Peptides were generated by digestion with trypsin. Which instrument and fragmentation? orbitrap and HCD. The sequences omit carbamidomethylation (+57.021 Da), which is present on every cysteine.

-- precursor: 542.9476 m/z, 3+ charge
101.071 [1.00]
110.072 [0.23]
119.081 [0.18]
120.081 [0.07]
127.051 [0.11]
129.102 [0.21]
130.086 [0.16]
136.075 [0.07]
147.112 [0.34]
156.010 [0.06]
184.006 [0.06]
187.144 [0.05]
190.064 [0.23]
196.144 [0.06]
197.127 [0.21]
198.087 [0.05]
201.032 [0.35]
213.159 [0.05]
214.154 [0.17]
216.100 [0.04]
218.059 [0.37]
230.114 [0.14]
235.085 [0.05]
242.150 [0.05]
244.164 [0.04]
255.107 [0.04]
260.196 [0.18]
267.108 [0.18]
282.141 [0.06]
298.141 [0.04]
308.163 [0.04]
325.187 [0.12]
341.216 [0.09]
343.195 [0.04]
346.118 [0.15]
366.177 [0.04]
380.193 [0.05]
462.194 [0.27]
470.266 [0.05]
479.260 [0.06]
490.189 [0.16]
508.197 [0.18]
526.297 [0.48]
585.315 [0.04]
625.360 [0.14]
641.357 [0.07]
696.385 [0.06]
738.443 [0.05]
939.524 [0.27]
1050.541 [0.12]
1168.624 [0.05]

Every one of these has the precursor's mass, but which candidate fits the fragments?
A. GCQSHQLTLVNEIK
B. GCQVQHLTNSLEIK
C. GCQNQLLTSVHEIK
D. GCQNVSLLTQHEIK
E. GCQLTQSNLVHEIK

Answer: E

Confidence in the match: firm, 99%
Peak labels: 101.071 [imm Q], 110.072 [imm H], 129.102 [y1-H2O], 130.086 [y1-NH3], 147.112 [y1], 190.064 [a2], 213.159 [internal LV], 214.154 [internal QL-CO], 218.059 [b2], 230.114 [internal TQ], 242.150 [internal QL], 260.196 [y2], 267.108 [internal HE], 325.187 [internal QLT-H2O], 343.195 [internal QLT], 346.118 [b3], 366.177 [internal VHE], 380.193 [internal HEI], 470.266 [y8²⁺], 479.260 [internal LVHE], 526.297 [y4], 625.360 [y5], 641.357 [y11²⁺], 696.385 [y12-H2O²⁺], 738.443 [y6], 939.524 [y8], 1168.624 [y10]